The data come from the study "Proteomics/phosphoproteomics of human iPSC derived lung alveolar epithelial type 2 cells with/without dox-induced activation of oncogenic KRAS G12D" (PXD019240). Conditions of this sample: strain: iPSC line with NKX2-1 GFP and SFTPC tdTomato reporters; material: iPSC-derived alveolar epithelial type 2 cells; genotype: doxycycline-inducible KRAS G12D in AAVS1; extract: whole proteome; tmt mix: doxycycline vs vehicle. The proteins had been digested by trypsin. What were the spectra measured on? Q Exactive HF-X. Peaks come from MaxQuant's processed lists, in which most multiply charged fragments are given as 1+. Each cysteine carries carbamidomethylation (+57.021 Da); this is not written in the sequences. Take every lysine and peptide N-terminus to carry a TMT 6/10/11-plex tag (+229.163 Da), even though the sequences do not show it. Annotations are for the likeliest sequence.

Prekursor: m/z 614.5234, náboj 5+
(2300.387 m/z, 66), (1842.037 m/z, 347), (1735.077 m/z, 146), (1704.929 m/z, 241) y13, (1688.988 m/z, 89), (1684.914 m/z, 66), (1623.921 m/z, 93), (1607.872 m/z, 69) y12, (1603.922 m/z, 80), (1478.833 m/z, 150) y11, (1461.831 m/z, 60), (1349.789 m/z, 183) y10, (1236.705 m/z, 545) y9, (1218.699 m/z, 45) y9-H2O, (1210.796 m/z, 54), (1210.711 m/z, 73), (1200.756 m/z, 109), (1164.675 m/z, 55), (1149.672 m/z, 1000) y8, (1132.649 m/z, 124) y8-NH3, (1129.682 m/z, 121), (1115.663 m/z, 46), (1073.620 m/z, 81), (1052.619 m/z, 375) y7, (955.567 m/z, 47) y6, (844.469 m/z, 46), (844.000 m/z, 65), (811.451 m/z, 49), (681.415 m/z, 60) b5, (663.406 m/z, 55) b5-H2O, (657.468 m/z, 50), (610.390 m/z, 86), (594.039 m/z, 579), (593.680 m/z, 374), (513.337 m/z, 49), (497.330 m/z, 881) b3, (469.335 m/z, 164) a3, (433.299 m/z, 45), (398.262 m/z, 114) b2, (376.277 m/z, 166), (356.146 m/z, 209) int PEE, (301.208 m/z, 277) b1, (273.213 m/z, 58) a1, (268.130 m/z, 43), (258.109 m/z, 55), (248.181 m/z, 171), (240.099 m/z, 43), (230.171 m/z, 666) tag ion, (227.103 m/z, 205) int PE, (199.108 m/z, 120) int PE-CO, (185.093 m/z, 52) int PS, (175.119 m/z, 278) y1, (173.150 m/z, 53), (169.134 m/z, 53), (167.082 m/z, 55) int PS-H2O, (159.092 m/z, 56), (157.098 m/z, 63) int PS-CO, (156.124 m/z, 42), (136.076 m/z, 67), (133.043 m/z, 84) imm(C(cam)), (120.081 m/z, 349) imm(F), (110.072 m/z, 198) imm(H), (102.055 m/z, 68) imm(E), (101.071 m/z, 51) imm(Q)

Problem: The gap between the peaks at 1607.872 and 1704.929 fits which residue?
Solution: Observed difference: 97.057. Matching residue: proline (P). Residue mass: 97.053.

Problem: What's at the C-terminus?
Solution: Residue: arginine (R).

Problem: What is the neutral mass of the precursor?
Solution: The m/z less the proton mass (1.00728), all multiplied by 5, is 3067.581 Da.

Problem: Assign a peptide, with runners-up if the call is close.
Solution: APVPSTCSSTFPEELSPPSHQAKR
Certainty: confident